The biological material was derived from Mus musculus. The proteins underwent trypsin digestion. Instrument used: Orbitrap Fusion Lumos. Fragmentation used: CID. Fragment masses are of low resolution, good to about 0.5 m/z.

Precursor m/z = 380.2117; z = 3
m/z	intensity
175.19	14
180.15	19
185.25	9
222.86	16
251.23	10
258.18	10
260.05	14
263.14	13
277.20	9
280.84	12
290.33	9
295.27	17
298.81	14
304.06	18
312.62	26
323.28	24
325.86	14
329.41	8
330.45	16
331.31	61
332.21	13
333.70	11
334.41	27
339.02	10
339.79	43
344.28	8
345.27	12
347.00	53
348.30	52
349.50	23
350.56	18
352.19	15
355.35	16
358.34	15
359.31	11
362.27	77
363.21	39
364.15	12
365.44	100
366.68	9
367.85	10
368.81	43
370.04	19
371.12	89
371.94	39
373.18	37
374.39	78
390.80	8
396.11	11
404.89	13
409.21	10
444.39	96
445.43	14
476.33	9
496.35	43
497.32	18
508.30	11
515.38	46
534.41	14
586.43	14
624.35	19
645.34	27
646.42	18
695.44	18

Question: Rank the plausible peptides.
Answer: ASHEQAAIALK
Probability: 99%

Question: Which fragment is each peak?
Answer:
y5 2+: 258.18
b5 2+: 277.20
b6 2+: 312.62
y3: 331.31
b7 2+: 348.30
precursor-H2O 3+: 374.39
b8 2+: 404.89
y4: 444.39
y4 13C: 445.43
y5: 515.38
y10 2+: 534.41
y6: 586.43
b6: 624.35
b7: 695.44

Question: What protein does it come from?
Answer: Disks large homolog 4 (Dlg4, Q62108), residues 370 to 380.